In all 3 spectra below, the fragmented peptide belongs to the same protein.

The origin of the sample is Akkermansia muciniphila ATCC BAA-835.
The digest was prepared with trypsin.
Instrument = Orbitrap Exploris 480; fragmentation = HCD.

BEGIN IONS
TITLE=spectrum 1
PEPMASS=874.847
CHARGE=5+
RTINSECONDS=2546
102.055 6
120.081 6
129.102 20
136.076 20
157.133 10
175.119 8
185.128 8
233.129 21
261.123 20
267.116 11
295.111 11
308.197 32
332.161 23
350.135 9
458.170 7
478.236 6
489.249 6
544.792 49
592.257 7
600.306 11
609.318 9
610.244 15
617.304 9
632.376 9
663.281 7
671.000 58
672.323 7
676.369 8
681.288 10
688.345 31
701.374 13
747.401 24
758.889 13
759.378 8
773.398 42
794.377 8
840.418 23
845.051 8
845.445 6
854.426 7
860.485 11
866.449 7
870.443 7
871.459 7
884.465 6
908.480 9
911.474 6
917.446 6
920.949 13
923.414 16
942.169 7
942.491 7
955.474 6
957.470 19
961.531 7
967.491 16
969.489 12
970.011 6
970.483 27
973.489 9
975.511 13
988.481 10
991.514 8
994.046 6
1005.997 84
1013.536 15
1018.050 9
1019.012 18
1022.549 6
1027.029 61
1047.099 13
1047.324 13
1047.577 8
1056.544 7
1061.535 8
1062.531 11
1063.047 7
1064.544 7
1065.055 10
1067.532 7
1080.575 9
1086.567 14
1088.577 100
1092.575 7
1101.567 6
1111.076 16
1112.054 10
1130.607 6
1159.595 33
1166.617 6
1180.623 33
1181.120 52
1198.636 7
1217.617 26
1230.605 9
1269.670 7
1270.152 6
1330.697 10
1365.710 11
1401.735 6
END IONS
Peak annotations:
y1 +R	175.119
y5	632.376
y6 +D	747.401
y7 +L	860.485
y8 +M	991.514
y9 +P	1088.577
y9(2+)	544.792
y10 +E	1217.617
y10(2+)	609.318
y11 +L	1330.697
y12 +A	1401.735
y12(2+)	701.374
y13(2+) +D	758.889
y14(2+) +Y	840.418
y16(2+) +YA	957.470
y17(2+) +P	1005.997
y17(3+)	671.000
y18(2+) +L	1062.531
y19(2+) +P	1111.076
y20(2+) +P	1159.595
y20(3+)	773.398
b4	489.249
b5 +Q	617.304
b6 +A	688.345
b9 +PST	973.489
b10 +I	1086.567
b17(2+)	920.949
b18(2+) +V	970.483
b19(2+) +L	1027.029
b22(2+) +PPL	1180.623
y10-H2O(2+)	600.306
b8-H2O	854.426
b9-H2O	955.474
b9-H2O(2+)	478.236
internal-AL-CO	157.133
internal-AL	185.128
internal-PY-CO	233.129
internal-PY	261.123
internal-LPP	308.197
internal-PYA	332.161
internal-YAD	350.135
internal-PYAYDA	681.288
E immonium	102.055
Y immonium	136.076
b22(2+)+i	1181.120
Candidate peptides:
1. MTKQQAPSTIGYADGKYVLPPLPYAYDALEPMLDEKTVR	near certain

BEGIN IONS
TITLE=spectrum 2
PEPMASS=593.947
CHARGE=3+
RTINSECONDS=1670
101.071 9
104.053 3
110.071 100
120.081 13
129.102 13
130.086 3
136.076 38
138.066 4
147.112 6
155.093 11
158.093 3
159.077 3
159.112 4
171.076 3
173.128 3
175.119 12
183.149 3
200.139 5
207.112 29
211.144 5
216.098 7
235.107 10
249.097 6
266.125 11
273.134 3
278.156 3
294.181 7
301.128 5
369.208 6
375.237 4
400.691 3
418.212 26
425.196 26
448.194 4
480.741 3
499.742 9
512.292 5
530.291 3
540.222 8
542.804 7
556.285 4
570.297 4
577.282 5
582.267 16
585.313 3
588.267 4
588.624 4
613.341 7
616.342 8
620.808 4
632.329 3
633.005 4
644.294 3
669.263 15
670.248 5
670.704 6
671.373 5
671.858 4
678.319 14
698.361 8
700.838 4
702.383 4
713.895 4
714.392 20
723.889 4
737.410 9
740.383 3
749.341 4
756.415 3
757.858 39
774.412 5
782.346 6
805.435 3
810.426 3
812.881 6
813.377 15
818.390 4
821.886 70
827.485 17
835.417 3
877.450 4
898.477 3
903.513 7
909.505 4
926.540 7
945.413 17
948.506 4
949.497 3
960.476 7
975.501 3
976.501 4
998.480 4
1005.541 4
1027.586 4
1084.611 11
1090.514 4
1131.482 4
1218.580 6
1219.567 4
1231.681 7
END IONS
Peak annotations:
y1 +R	175.119
y3 +FC	425.196
y4 +D	540.222
y5 +E	669.263
y6 +I	782.346
y7 +Y	945.413
y9 +AD	1131.482
y10(2+) +R	644.294
y11(2+) +L	700.838
y12(2+) +N	757.858
y13(2+) +Q	821.886
b2 +HQ	266.125
b7	835.417
b7(2+)	418.212
b8 +Y	998.480
b8(2+)	499.742
b9(2+) +I	556.285
b10(2+) +E	620.808
b11(2+) +D	678.319
y1-NH3	158.093
y12-NH3(2+)	749.341
y13-H2O(2+)	812.881
y13-NH3(2+)	813.377
b2-NH3	249.097
b5-NH3	632.329
b6-H2O	702.383
b7-NH3	818.390
prec-NH3(3+)	588.267
internal-QNLR	512.292
Q immonium	101.071
H immonium	110.071
F immonium	120.081
Y immonium	136.076
Candidate peptides:
1. HQNLRADYIEDFCR	near certain

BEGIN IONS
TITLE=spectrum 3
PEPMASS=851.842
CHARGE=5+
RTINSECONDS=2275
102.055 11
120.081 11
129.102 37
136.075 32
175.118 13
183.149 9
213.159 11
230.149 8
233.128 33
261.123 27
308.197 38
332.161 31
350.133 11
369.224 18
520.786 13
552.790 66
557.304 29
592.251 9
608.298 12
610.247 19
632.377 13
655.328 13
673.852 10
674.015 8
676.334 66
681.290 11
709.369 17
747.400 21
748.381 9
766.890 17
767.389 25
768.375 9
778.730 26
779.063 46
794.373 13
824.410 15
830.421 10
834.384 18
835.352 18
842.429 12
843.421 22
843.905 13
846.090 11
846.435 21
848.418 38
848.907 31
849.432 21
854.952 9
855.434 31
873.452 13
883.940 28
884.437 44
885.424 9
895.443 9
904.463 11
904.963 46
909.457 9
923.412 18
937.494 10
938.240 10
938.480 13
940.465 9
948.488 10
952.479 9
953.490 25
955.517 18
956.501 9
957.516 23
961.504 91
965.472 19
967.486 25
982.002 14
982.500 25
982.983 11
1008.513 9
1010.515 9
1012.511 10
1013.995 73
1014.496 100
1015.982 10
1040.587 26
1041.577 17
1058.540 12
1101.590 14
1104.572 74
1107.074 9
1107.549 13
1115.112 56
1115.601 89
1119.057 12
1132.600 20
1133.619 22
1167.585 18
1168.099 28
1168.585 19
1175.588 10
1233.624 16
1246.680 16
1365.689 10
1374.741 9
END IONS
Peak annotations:
y1 +R	175.118
y5	632.377
y6 +D	747.400
y9 +PM[+15.9949]L	1104.572
y9(2+)	552.790
y10 +E	1233.624
y11(2+) +L	673.852
y12(2+) +A	709.369
y13(2+) +D	766.890
y14(2+) +Y	848.418
y15(2+) +A	883.940
y16(2+) +Y	965.472
y17(2+) +P	1013.995
y17(3+)	676.334
y19(2+) +PL	1119.057
y20(2+) +P	1167.585
y20(3+)	778.730
y22(3+) +VL	849.432
b2 +TK	230.149
b5 +QQA	557.304
b8 +PST	842.429
b9 +I	955.517
b11 +GY	1175.588
b16(2+)	855.434
b17(2+) +V	904.963
b18(2+) +L	961.504
b20(2+) +PP	1058.540
b21(2+) +L	1115.112
y10-H2O(2+)	608.298
b8-H2O	824.410
b9-H2O	937.494
b9-NH3	938.480
b16-H2O(2+)	846.435
internal-VL	213.159
internal-PY-CO	233.128
internal-PY	261.123
internal-LPP	308.197
internal-PYA	332.161
internal-YAD	350.133
internal-PYAYD	610.247
internal-PYAYDA	681.290
E immonium	102.055
Y immonium	136.075
y13(2+)+i	767.389
y20(3+)+i	779.063
y15(2+)+i	884.437
y17(2+)+i	1014.496
Candidate peptides:
1. TKQQAPSTIGYADGKYVLPPLPYAYDALEPM[+15.9949]LDEKTVR	near certain

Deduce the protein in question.
Superoxide dismutase (Amuc_1592, B2ULM5).

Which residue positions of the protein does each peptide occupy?
MTKQQAPSTIGYADGKYVLPPLPYAYDALEPMLDEKTVR (1-39), TKQQAPSTIGYADGKYVLPPLPYAYDALEPMLDEKTVR (2-39), HQNLRADYIEDFCR (184-197).

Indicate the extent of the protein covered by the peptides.
They account for 53 of the protein's 214 residues (25%).